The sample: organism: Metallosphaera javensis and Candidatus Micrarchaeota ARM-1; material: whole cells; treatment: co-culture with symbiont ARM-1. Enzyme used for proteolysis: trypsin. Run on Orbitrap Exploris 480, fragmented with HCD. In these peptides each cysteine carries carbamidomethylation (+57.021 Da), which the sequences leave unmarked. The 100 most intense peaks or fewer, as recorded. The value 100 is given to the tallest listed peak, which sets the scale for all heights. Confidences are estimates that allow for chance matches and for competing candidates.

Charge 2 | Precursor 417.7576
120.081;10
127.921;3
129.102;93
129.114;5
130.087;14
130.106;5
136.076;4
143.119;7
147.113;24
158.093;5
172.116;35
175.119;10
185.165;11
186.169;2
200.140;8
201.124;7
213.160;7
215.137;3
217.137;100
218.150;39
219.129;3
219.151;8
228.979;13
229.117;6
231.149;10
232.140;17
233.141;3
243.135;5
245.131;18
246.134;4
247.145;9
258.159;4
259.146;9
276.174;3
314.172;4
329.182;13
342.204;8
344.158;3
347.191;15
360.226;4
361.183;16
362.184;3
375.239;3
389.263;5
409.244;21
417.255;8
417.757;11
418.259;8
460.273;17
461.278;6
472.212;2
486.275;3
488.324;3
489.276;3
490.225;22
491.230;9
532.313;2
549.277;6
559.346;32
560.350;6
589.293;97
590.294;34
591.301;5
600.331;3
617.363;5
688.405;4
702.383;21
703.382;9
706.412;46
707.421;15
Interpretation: KFVIEAK
Confidence: very high
Mods: none; Formula: C40H67N9O10; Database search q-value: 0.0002; Residues the ladder does not order: none
Fragment ions:
120.081  imm F
129.102  y1-H2O
130.087  y1-NH3
130.106  y1-H2O isotope
147.113  y1
200.140  y2-H2O
201.124  y2-NH3
218.150  y2
219.151  y2 isotope
258.159  b2-H2O
259.146  b2-NH3
276.174  b2
314.172  int IEA
329.182  y3-H2O
342.204  int VIE
347.191  y3
360.226  int FVI
375.239  b3
409.244  parent-NH3++
417.757  parent++
418.259  parent++ isotope
460.273  y4
461.278  y4 isotope
488.324  b4
559.346  y5
560.350  y5 isotope
600.331  b5-NH3
617.363  b5
688.405  b6
706.412  y6
707.421  y6 isotope